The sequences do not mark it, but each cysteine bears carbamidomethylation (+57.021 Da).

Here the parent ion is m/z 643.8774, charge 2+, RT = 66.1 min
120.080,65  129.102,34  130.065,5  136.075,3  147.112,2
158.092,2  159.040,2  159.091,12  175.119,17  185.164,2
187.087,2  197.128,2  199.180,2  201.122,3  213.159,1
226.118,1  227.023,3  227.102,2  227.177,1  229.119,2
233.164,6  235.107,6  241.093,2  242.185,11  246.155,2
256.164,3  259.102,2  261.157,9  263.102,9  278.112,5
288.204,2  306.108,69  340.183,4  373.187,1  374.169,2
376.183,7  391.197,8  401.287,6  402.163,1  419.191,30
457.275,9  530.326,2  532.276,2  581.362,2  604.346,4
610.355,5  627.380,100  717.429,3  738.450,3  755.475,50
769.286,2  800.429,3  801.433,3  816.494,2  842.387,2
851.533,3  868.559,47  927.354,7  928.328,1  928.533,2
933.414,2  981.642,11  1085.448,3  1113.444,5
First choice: (+43.01)-DFLLKPELLR
ID confidence: good, 85%
Mods: carbamylation on the N-terminus
Explained intensity: 75%
Cleavages seen: 9 of 9
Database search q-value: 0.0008
Neutral mass: 1285.740 Da
Peak identities:
120.080,65 [imm F]  129.102,34 [?]  130.065,5 [?]  136.075,3 [?]  147.112,2 [?]
158.092,2 [y1-NH3]  159.040,2 [b1]  159.091,12 [?]  175.119,17 [y1]  185.164,2 [?]
187.087,2 [?]  197.128,2 [?]  199.180,2 [LL-CO internal]  201.122,3 [?]  213.159,1 [?]
226.118,1 [?]  227.023,3 [?]  227.102,2 [PE internal]  227.177,1 [LL internal]  229.119,2 [?]
233.164,6 [FL-CO internal]  235.107,6 [?]  241.093,2 [?]  242.185,11 [LK internal]  246.155,2 [?]
256.164,3 [?]  259.102,2 [?]  261.157,9 [FL internal]  263.102,9 [?]  278.112,5 [a2]
288.204,2 [y2]  306.108,69 [b2]  340.183,4 [PEL internal]  373.187,1 [?]  374.169,2 [?]
376.183,7 [?]  391.197,8 [a3]  401.287,6 [y3]  402.163,1 [?]  419.191,30 [b3]
457.275,9 [?]  530.326,2 [y4]  532.276,2 [b4]  581.362,2 [?]  604.346,4 [?]
610.355,5 [y5-NH3]  627.380,100 [y5]  717.429,3 [?]  738.450,3 [y6-NH3]  755.475,50 [y6]
769.286,2 [?]  800.429,3 [?]  801.433,3 [?]  816.494,2 [?]  842.387,2 [?]
851.533,3 [y7-NH3]  868.559,47 [y7]  927.354,7 [?]  928.328,1 [?]  928.533,2 [?]
933.414,2 [?]  981.642,11 [y8]  1085.448,3 [?]  1113.444,5 [?]

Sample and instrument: Sample source (organism): Homo sapiens. Sample details: strain: HepG2-NTCP-K7; material: cell extract; time: 5 min; extract: streptavidin bead pull-down, urea elution. Proteolysis was carried out with trypsin. Instrument used: Orbitrap Exploris 480. Fragmentation used: HCD.